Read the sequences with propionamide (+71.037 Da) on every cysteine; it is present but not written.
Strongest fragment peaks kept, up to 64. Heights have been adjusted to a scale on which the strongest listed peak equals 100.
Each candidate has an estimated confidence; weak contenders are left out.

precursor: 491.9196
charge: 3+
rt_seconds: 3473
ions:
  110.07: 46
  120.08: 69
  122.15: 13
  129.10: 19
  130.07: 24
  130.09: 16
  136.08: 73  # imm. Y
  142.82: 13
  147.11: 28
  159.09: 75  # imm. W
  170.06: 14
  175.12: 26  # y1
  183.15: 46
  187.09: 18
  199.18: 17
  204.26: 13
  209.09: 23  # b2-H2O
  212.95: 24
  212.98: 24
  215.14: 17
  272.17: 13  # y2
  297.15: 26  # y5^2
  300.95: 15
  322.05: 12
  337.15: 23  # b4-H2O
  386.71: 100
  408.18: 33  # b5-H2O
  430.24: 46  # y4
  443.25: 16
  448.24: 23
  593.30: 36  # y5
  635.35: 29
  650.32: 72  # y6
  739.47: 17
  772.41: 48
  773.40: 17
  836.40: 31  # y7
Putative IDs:
1. EPAGAVIWGYGTPR (90%)
Modified residues: none
Chemical formula: C68H100N18O19
Error: -2.9 ppm
Explained intensity: 41%
Observed mass: 1472.737 Da
Residues the ladder does not order: E1-I7, G11-T12

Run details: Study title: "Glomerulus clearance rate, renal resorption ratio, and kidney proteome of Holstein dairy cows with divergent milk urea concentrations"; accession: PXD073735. Material from Bos taurus was analysed. Sample details: strain: German Holstein; material: kidney cortex and medulla; medium: total mixed ration, 15% crude protein. Digested with trypsin. Acquisition instrument: Q Exactive HF.